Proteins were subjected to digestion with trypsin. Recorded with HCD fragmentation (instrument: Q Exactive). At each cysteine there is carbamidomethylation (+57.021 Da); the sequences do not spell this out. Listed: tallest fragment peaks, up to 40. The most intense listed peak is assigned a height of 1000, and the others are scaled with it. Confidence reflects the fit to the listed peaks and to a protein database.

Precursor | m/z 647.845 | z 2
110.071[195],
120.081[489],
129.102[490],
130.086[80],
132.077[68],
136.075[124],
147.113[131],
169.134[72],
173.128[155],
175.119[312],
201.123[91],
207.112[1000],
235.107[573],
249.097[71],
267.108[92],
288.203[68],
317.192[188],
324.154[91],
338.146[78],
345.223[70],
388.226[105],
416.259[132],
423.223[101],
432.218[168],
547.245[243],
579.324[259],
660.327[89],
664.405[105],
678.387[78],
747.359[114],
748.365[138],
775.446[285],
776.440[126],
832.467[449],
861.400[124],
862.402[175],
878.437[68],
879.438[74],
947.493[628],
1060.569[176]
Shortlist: {"SFLN[Deamidated]GPVYAGLR": "99%"}
Modified residues: deamidation on N4
Formula: C60H91N15O17
Precursor neutral mass: 1293.675 Da
Residues the ladder does not order: S1-F2
Annotation:
120.08	F immonium
136.08	Y immonium
175.12	y1
207.11	a2
235.11	b2
288.20	y2
345.22	y3
388.23	y7²⁺
416.26	y4
579.32	y5
678.39	y6
775.45	y7
832.47	y8
862.40	b8-NH3
947.49	y9
1060.57	y10